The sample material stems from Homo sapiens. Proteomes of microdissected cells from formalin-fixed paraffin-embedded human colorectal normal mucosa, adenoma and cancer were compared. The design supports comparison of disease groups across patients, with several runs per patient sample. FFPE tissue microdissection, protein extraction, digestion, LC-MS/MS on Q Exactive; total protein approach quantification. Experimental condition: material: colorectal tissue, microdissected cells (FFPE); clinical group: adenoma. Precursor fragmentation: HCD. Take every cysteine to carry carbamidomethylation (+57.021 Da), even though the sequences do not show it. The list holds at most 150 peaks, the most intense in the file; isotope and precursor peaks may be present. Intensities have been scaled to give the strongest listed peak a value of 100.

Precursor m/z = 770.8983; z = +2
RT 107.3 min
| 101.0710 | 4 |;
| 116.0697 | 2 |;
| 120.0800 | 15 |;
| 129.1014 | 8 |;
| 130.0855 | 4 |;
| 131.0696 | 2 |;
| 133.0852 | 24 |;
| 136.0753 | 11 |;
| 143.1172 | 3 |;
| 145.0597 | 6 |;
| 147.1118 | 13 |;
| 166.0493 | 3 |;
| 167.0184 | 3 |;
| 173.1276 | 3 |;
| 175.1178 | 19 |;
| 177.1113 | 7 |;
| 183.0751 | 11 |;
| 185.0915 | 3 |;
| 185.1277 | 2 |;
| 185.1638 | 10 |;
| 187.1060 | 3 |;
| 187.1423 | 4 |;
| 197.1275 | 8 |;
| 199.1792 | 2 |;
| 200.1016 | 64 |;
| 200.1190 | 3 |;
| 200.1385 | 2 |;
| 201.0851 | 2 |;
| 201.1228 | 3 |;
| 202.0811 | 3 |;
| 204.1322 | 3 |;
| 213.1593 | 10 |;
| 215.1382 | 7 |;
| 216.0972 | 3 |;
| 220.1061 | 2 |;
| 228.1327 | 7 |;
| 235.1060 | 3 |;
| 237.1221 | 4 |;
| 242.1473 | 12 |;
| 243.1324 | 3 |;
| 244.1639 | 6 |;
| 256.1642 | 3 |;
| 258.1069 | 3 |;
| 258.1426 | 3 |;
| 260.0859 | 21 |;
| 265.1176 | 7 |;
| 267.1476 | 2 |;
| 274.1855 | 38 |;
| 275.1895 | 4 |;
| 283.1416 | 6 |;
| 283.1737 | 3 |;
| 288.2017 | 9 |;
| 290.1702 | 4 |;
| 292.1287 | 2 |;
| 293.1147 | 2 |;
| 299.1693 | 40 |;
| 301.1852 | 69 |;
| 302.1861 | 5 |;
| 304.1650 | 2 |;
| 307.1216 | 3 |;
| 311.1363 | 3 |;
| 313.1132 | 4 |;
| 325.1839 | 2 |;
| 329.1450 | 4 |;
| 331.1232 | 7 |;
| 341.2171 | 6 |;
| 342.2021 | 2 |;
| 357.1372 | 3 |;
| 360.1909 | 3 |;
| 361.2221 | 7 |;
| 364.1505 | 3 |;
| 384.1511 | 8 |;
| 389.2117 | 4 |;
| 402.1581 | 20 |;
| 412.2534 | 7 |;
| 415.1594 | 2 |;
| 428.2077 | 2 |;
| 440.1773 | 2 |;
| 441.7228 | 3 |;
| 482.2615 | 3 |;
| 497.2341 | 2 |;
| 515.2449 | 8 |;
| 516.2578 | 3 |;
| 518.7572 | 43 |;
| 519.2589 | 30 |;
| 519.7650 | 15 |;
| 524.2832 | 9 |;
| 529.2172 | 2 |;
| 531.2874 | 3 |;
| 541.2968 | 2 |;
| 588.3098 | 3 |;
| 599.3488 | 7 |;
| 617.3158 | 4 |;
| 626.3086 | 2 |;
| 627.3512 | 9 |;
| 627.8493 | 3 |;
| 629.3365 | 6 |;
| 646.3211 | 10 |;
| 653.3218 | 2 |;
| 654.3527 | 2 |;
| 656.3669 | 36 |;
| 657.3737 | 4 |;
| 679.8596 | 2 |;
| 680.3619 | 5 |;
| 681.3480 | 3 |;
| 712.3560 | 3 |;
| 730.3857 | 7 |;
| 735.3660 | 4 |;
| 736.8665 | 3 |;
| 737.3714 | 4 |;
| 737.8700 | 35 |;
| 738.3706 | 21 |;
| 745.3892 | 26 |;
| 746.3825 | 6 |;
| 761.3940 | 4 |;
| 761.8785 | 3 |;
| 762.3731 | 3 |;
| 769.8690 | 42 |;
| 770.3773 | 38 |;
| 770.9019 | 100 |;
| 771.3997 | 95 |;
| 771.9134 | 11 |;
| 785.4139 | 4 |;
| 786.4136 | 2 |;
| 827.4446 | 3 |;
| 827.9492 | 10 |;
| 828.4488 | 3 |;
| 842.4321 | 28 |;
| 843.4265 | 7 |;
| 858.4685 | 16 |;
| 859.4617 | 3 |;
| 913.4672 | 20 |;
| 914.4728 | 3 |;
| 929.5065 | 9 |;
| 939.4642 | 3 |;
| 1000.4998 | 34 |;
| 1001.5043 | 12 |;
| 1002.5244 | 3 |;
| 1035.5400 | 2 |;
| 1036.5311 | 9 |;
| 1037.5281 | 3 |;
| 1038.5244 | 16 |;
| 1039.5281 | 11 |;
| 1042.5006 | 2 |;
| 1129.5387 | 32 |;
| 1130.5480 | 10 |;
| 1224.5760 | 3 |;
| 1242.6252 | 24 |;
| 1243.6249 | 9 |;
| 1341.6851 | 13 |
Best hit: AQVLESAGEGPLDVR - very strong, 99%
Modifications: none
Chemical formula: C65H109N19O24
Monoisotopic mass: 1539.7893 Da
Error: -4.7 ppm
Share of listed intensity explained: 42%
Bond coverage: 12 of 14
Source protein: Leucine-rich repeat flightless-interacting protein 2 (LRRFIP2, Q9Y608)
Protein positions: 555-569
Organism: Homo sapiens
Measured neutral mass: 1539.782 Da
Order not fixed by the main ion series: A1-Q2, P11-L12
Peak labels:
y1+	175.12
y2+	274.19
y3+	389.21
y5+	599.35
y6+	656.37
y7+	785.41
y8+	842.43
y9+	913.47
y10+	1000.50
y11+	1129.54
y12+	1242.63
y13+	1341.69
b2+	200.10
b3+	299.17
b4+	412.25
b5+	541.30
b2-NH3+	183.08
b7-H2O+	681.35
prec++	770.90
internal SAG	216.10
internal AGE	258.11
internal QVL	341.22
internal VLE	342.20
immonium Q	101.07
y2+ isotope	275.19
y6+ isotope	657.37
prec++ isotope	771.40
y7+ isotope	786.41
y9+ isotope	914.47
y10+ isotope	1001.50
y11+ isotope	1130.55
y12+ isotope	1243.62